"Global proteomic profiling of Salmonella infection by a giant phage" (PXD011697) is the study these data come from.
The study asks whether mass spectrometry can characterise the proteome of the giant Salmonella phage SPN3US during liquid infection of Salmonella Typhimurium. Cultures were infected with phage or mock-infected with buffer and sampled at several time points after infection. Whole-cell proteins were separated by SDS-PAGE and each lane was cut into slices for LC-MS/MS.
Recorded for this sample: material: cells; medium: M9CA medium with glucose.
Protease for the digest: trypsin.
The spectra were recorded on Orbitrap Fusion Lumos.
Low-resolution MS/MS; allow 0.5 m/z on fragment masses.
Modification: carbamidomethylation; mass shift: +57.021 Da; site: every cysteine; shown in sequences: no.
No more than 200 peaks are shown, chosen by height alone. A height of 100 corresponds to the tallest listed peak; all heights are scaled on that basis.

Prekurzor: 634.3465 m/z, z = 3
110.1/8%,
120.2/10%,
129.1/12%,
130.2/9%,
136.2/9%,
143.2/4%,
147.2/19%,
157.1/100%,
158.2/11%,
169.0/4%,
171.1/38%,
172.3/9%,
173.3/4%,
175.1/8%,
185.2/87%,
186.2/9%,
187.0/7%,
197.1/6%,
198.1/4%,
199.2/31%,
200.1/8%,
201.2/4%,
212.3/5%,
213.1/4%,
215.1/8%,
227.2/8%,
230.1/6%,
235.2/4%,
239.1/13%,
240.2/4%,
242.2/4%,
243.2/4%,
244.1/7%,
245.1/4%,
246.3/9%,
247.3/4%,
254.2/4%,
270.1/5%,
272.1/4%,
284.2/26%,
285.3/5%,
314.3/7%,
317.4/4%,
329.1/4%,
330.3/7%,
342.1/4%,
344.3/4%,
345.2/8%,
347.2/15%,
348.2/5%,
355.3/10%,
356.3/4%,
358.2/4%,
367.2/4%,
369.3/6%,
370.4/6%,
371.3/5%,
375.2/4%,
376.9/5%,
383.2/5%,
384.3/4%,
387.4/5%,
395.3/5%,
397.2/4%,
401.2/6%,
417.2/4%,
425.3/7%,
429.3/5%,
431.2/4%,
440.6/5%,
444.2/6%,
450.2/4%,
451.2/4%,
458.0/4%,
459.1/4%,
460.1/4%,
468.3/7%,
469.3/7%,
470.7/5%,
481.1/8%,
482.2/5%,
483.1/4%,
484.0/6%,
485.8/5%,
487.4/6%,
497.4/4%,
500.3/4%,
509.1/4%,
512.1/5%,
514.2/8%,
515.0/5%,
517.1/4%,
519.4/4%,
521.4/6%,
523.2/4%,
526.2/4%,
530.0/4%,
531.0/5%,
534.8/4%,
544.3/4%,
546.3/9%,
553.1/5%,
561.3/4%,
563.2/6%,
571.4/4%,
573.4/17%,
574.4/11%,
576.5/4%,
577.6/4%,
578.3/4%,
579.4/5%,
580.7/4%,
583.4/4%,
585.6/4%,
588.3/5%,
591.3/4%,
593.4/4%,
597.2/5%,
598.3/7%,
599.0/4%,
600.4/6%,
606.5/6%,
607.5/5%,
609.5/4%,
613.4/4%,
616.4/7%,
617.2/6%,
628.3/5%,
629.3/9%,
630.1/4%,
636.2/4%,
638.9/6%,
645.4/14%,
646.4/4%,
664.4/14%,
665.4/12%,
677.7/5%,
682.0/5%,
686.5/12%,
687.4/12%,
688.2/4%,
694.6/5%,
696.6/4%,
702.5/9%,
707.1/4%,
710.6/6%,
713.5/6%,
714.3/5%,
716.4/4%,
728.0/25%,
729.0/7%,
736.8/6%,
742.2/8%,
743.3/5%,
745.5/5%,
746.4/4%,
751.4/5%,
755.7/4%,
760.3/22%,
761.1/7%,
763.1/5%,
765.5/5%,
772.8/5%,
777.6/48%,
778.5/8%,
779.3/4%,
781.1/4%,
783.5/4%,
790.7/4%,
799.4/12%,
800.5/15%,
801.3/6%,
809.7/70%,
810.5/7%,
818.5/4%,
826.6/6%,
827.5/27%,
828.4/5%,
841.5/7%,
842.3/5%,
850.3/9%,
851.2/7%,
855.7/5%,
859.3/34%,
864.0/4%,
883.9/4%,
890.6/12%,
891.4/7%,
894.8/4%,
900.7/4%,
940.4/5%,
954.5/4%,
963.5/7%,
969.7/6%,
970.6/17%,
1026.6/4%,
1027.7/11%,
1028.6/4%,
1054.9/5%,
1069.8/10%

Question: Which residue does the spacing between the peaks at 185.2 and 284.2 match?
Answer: The gap comes to 99.0. The residue that fits is valine (V), residue mass 99.1.

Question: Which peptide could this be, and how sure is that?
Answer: ALVVDDNFHLLGM[+15.9949]ITVK (99%)

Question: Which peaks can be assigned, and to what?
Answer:
157.1: a2
185.2: b2
809.7: y14²⁺
777.6: y7
859.3: y15²⁺
284.2: b3
147.2: y1
573.4: y15³⁺
800.5: y14-H2O²⁺
347.2: y3
664.4: y6
890.6: y8
129.1: y1-H2O
1027.7: y9
120.2: Imm-F
355.3: a4
702.5: y12²⁺
246.3: y2
514.2: y9²⁺
110.1: Imm-H
778.5: y7 13C
891.4: y8 13C
1028.6: y9 13C
613.4: b6

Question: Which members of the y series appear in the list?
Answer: y1, y2, y3, y6, y7, y8, y9, y12, y14 and y15.

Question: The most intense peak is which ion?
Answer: m/z 157.1 is assigned as a2, that is, the first 2 residues (AL), charge 1+, minus CO.

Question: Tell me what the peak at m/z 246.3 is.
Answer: The signal at m/z 246.3 is annotated y2: the last 2 residues (VK), charge 1+.

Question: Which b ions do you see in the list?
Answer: b2, b3 and b6.